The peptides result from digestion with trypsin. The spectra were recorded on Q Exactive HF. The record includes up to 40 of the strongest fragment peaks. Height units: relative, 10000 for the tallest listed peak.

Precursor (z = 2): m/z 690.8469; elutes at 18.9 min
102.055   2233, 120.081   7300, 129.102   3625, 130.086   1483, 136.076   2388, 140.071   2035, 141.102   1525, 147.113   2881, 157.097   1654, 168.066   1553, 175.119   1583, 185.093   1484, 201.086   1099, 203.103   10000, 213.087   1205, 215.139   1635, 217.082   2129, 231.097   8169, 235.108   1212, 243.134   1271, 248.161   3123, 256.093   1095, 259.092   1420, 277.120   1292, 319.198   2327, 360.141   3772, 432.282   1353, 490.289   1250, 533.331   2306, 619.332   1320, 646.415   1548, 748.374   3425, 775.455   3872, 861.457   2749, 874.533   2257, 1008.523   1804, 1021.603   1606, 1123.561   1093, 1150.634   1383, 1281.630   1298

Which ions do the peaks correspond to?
{"102.055": "imm(E)", "120.081": "imm(F)", "129.102": "a2", "130.086": "y1-NH3", "147.113": "y1", "157.097": "b2", "248.161": "y2", "490.289": "y4", "619.332": "y5", "748.374": "y6", "861.457": "y7", "1008.523": "y8", "1123.561": "y9", "1281.630": "y11"}

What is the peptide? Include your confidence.
VGTDFLEEEITK
Confidence: 99%